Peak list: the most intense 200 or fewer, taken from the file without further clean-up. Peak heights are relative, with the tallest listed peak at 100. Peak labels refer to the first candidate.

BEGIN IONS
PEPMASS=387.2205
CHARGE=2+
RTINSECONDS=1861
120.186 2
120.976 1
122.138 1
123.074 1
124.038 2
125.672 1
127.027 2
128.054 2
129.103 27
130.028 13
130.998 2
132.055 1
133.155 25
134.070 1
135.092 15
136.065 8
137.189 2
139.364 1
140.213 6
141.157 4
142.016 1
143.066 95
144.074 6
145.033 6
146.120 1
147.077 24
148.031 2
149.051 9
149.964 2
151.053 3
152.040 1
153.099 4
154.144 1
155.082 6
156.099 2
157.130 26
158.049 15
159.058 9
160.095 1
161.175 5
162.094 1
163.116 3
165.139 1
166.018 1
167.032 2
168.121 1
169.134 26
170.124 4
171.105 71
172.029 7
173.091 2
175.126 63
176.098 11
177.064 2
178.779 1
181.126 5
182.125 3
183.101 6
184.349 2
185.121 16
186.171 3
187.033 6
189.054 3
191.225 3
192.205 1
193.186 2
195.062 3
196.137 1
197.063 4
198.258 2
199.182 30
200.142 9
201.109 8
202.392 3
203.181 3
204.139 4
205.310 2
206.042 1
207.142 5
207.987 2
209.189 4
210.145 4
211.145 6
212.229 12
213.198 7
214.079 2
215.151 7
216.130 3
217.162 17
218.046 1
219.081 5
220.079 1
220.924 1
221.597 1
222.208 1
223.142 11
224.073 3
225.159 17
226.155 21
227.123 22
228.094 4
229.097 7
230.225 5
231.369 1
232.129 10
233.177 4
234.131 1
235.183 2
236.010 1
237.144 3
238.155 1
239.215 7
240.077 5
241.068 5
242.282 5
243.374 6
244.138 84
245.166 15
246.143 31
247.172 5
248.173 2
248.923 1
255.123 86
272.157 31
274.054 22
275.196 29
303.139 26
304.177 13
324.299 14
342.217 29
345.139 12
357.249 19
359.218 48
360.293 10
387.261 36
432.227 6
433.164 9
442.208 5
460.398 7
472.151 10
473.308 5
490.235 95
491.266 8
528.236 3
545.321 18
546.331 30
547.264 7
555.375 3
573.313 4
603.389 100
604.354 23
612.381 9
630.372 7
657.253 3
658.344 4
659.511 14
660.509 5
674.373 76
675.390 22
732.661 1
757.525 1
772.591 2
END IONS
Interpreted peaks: 359.218: y(3) +SPR, 490.235: y(4) +M, 674.373: y(6) +AL, 153.099: b(2)-H2O
Proposed peptide: VALMSPR [strong]
PTMs: none | Intensity explained: 12% | Bond coverage: 3 of 6 | Order taken from the database: A2-L3, S5-R7

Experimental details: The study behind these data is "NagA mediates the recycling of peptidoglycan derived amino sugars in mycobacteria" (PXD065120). Taxonomy: Mycolicibacterium smegmatis. The sample: material: whole cells; medium: Middlebrook 7H9; time: mid-exponential phase (OD600 0.8); genotype: nagA deletion mutant. Enzymatic digestion was performed using trypsin. For these measurements the instrument was Orbitrap Fusion.